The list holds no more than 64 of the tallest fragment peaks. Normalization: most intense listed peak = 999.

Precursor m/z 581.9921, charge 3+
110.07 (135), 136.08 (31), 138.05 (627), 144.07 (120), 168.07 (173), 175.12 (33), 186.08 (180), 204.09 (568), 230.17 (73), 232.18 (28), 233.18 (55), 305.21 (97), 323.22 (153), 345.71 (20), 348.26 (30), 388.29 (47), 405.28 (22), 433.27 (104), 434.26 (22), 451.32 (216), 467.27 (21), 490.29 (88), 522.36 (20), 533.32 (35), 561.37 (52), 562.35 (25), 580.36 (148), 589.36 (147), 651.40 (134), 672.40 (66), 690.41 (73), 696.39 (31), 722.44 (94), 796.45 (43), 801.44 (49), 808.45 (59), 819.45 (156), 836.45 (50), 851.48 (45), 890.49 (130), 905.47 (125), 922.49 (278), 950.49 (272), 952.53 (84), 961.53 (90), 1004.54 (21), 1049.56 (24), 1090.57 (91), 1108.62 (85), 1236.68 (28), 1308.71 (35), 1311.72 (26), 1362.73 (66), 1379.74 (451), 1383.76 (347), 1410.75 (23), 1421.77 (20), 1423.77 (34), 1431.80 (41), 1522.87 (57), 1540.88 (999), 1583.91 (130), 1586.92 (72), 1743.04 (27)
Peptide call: (+304.21)-QGVT(+203.08)EAAEK(+304.21) - 90%
Chemical formula: C62[13C]14H128N14[15N]4O27
Calculated monoisotopic mass: 1742.9547 Da
Share of listed intensity explained: 61%
Bonds covered: 8 of 8
Observed mass: 1742.954 Da
Order not fixed by the main ion series: none
Labelled peaks: ox HexNAc fragment (138.05), ox HexNAc fragment (144.07), ox HexNAc-2H2O (168.07), ox HexNAc-H2O (186.08), ox HexNAc (204.09), cleaved tag (305.21), a1 (405.28), b1 (433.27), y1 (451.32), b2 (490.29), a3 (561.37), y2-H2O (562.35), y2 (580.36), b3 (589.36), y3 (651.40), b4-H2O (672.40), b4 (690.41), y4 (722.44), b5-H2O (801.44), b5 (819.45), y5 (851.48), b6 (890.49), y6 (952.53), b7 (961.53), b8 (1090.57), y8 (1108.62), Y0 (1540.88)

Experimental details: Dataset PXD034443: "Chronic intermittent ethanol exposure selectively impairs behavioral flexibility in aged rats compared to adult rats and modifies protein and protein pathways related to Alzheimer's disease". This sample is of Rattus norvegicus origin. Conditions of this sample: material: hippocampus; time: aged (70 weeks old at start); tmt mix: ethanol gavage and water gavage rats; fraction: 18. Proteolytic enzyme: trypsin. Acquired on Q Exactive HF.